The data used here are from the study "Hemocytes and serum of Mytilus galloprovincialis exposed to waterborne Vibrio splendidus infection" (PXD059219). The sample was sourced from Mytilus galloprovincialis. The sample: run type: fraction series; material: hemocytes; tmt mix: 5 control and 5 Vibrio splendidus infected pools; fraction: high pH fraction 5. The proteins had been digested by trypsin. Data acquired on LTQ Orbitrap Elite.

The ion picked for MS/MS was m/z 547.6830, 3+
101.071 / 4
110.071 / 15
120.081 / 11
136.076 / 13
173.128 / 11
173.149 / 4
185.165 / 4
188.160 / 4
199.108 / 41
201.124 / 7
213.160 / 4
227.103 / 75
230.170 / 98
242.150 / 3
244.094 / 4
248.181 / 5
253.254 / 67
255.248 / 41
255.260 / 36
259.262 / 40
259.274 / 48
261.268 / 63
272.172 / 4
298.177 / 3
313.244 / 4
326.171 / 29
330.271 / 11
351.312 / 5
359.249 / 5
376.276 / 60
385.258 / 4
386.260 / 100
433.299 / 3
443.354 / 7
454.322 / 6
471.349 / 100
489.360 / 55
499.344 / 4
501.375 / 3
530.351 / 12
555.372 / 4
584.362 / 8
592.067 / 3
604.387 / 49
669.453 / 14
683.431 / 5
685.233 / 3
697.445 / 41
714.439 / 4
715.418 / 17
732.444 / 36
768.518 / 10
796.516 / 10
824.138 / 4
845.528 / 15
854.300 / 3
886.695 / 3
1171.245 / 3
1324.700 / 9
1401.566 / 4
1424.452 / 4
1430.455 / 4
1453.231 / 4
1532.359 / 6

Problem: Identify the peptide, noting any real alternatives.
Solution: LK[TMT6plex]PEVLQDLK[TMT6plex] - firm, 99%

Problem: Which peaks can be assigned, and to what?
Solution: [(101.07, "immonium Q"), (230.17, "whole tag"), (326.17, "int PEV"), (359.25, "y_1-NH3"), (376.28, "y_1"), (443.35, "a_2"), (454.32, "b_2-NH3"), (471.35, "b_2"), (489.36, "y_2"), (584.36, "int K[TMT6plex]PE"), (604.39, "y_3"), (669.45, "a_4"), (683.43, "int K[TMT6plex]PEV"), (697.45, "b_4"), (714.44, "y_4-H2O"), (715.42, "y_4-NH3"), (732.44, "y_4"), (768.52, "a_5"), (796.52, "b_5"), (845.53, "y_5")]